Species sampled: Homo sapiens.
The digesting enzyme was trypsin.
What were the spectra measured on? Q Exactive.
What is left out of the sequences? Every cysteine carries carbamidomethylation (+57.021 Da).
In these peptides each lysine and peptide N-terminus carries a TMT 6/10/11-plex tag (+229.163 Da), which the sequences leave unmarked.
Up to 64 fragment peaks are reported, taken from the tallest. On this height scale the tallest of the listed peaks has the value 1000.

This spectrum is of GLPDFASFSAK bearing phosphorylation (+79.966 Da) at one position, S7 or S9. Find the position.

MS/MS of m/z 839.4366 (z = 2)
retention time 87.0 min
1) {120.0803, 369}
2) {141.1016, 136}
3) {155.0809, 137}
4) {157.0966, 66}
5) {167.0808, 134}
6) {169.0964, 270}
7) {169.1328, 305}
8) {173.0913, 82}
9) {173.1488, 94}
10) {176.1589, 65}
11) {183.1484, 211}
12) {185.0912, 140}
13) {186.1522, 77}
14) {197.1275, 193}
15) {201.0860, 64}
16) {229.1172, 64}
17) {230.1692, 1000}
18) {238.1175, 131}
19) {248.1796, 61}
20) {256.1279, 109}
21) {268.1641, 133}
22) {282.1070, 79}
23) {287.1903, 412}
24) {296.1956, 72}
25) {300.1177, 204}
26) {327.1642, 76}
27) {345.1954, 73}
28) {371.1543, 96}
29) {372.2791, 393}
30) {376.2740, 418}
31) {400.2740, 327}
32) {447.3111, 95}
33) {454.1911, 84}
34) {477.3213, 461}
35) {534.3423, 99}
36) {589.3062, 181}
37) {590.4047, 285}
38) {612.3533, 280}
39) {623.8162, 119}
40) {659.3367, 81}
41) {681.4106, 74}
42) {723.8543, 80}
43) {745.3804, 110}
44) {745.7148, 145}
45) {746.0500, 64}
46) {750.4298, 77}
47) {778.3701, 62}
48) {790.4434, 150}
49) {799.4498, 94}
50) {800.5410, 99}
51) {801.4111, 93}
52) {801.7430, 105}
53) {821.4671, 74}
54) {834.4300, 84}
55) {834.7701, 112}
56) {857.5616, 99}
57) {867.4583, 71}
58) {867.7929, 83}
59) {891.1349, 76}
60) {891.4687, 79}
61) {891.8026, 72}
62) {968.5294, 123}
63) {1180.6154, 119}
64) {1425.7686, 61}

It is S7, and not S9, that fits y3 at 534.3423 and y4 at 681.4106. The peptide is GLPDFAS(+79.97)FSAK; the site is S7.

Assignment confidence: 99%
Annotation: y1 = 376.2740, y2 = 447.3111, y3 = 534.3423, y4 = 681.4106, b1 = 287.1903, b2 = 400.2740, b4 = 612.3533, y5-H3PO4 = 750.4298, y6-H3PO4 = 821.4671, y7-H3PO4 = 968.5294, y9-H3PO4 = 1180.6154, a2 = 372.2791, parent-H3PO4^2 = 790.4434, imm. F = 120.0803, cleaved tag = 230.1692